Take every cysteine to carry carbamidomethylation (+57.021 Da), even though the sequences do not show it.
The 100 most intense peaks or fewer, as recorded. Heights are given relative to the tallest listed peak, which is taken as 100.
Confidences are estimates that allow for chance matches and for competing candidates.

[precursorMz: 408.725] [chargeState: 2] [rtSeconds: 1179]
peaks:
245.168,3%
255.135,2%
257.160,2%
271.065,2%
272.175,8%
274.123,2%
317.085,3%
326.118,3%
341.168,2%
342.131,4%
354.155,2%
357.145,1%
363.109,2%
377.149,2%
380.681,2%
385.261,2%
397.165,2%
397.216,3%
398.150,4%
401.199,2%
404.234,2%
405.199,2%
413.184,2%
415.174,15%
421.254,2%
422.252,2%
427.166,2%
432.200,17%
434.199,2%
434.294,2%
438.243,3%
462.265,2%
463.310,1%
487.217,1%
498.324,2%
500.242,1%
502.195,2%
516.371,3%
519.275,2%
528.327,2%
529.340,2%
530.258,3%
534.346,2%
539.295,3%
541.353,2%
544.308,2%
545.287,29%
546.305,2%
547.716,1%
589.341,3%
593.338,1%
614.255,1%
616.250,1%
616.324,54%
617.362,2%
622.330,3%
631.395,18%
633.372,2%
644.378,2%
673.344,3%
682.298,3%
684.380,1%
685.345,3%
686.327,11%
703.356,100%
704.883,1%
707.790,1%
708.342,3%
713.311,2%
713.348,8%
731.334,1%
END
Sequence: LSALCPR
Reliability: 0.99
PTMs: only the fixed ones; Intensity explained: 62%; Protein: Bifunctional protein PutA (putA, A0A0H3C5Q1); Location: 238-244; Measured neutral mass: 815.435 Da; Stretches of unproven order: P6-R7
Peak identities:
y2	272.18
internal LC	274.12
y3-NH3	415.17
y3	432.20
y4	545.29
y5	616.32
y6-H2O	685.35
y6-NH3	686.33
y6	703.36

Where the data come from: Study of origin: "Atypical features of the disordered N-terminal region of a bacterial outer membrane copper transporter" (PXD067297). Source organism: Caulobacter vibrioides NA1000. Sample conditions: strain: NA1000; medium: PYE. For digestion, trypsin was used. Which instrument? timsTOF Pro.